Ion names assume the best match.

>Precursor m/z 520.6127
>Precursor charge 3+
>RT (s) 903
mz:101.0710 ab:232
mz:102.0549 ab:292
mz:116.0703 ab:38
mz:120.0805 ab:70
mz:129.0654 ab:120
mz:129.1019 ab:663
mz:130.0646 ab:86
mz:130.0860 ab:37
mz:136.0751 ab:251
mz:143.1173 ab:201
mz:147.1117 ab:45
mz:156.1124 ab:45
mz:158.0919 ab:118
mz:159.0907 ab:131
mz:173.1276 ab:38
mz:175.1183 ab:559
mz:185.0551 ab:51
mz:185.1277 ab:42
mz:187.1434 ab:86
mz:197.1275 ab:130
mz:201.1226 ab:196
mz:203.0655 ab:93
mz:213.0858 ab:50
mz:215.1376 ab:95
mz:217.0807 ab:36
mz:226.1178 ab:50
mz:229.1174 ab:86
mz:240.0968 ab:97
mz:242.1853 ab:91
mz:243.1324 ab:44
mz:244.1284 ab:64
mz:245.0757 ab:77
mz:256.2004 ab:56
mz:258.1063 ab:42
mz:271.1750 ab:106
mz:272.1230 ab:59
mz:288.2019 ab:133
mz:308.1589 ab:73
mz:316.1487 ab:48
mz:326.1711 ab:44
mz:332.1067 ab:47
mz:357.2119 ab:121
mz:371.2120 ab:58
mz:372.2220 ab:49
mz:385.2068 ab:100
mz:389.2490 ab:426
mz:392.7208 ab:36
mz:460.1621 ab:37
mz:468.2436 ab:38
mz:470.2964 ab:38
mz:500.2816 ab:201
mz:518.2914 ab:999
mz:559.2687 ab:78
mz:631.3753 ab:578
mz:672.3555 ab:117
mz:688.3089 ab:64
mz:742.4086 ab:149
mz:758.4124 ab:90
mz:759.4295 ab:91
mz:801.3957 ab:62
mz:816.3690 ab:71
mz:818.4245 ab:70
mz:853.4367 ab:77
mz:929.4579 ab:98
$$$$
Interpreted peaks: 175.12 -> y1, 288.20 -> y2, 389.25 -> y3, 518.29 -> y4, 631.38 -> y5, 759.43 -> y6, 242.19 -> b2, 357.21 -> b3, 470.30 -> b4, 672.36 -> b6, 801.40 -> b7, 929.46 -> b8, 158.09 -> y1-NH3, 271.18 -> y2-NH3, 372.22 -> y3-NH3, 500.28 -> y4-H2O, 742.41 -> y6-NH3, 371.21 -> y6-H2O²⁺, 173.13 -> int LS-CO, 185.06 -> int SD-H2O, 187.14 -> int TL-CO, 197.13 -> int TL-H2O, 201.12 -> int LS, 203.07 -> int SD, 215.14 -> int TL, 217.08 -> int DE-CO, 229.12 -> int DL, 240.10 -> int EQ-H2O, 243.13 -> int IE, 244.13 -> int KD, 245.08 -> int DE, 258.11 -> int EQ, 316.15 -> int DLS, 332.11 -> int SDE, 460.16 -> int SDEQ, 101.07 -> immonium Q, 102.05 -> immonium E
What it could be:
#1 IKDLSDEQIETLR (prob. 98%)
Chemical formula: C66H114N18O25
Precursor error: -2.5 ppm
Bond coverage: 10 of 12

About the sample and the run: Digestion of the proteins employed trypsin. Spectra were recorded on Q Exactive HF using HCD fragmentation.